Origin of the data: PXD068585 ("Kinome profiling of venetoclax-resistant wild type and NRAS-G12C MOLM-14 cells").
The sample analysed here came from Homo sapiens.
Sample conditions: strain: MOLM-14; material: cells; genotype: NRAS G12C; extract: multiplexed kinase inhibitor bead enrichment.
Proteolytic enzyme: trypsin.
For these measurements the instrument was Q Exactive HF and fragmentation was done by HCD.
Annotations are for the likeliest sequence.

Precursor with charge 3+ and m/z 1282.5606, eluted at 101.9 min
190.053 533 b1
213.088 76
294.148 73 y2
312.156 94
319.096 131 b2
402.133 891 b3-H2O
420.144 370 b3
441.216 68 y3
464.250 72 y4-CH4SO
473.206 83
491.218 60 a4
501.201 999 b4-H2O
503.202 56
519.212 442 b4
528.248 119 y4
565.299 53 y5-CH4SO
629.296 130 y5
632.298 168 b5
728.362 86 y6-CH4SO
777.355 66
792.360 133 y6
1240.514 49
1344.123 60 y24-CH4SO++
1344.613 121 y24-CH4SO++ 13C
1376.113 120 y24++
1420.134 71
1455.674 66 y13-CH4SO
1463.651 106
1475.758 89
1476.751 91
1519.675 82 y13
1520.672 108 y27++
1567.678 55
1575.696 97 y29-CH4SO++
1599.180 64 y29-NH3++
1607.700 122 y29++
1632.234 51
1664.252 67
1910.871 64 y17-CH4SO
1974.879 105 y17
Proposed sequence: [Acetyl]-M[Oxidation]ETVISSDSSPAVENEHPQETPESNNSVYTSFM[Oxidation]K [good, 90%]
Monoisotopic mass: 3844.6568 Da; Precursor error: +0.8 ppm; Bonds covered: 14 of 33; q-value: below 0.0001; Protein match: 5'-AMP-activated protein kinase subunit gamma-1 (PRKAG1, P54619); Location: 1-34; Taxon: Homo sapiens